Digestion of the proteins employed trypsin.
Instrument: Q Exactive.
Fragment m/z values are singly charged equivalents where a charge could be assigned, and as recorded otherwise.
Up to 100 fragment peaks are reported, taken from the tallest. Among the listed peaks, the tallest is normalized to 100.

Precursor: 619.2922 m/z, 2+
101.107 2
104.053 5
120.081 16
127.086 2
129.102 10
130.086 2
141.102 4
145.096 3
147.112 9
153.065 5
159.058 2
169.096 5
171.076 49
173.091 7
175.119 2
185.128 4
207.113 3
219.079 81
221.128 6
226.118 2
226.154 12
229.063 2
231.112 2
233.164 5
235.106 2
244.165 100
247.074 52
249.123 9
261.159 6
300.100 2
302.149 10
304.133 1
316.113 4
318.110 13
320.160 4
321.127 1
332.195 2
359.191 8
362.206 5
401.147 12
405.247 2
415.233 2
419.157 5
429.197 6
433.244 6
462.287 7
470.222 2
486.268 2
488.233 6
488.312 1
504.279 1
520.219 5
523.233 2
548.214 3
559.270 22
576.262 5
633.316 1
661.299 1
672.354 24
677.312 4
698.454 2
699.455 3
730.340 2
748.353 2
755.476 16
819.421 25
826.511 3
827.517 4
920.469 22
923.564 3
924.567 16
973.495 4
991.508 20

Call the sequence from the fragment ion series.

Precursor record: m/z 619.2922 | charge 2+ | neutral mass 1236.570 Da.

y ladder from the C-terminus, baseline water + proton = 19.018:
y1 147.112: +128.094 = K
y2 244.165: +97.053 = P
y3 359.191: +115.026 = D
y4 488.233: +129.042 = E
y5 559.270: +71.037 = A
y6 672.354: +113.084 = L/I
y7 819.421: +147.067 = F
y8 920.469: +101.048 = T
y9 991.508: +71.039 = A
Spacing between the final y ion and MH+: 246.07 = a gap that could be D + M

We read the b series from the N-terminus, starting from a proton (1.007):
b2 247.074: +246.067 = a gap that could be D + M
b3 318.110: +71.036 = A
b4 419.157: +101.047 = T

What the steps support is [246.067]ATFLAEDPK; they leave the rest open. Read L as L or I.

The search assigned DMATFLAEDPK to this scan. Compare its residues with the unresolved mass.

The gap of 246.067 is DM, calculated 246.067.
Peptide mass: 1236.570 Da (calculated).

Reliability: very high
Marked peaks:
  147.112 y1
  244.165 y2
  359.191 y3
  488.233 y4
  559.270 y5
  672.354 y6
  819.421 y7
  920.469 y8
  991.508 y9
  247.074 b2
  318.110 b3
  419.157 b4
  129.102 y1-18
  130.086 y1-17
  226.154 y2-18
  470.222 y4-18
  973.495 y9-18
  229.063 b2-18
  300.100 b3-18
  401.147 b4-18
  548.214 b5-18
  661.299 b6-18
  219.079 a2
  145.096 int. AT-28
  173.091 int. AT
  185.128 int. LA
  221.128 int. TF-28
  231.112 int. TF-18
  233.164 int. FL-28
  249.123 int. TF
  261.159 int. FL
  302.149 int. ATF-18
  304.133 int. MAT
  316.113 int. AED
  320.160 int. ATF
  332.195 int. FLA
  362.206 int. TFL
  429.197 int. LAED
  433.244 int. ATFL
  101.107 Imm-K
  104.053 Imm-M
  120.081 Imm-F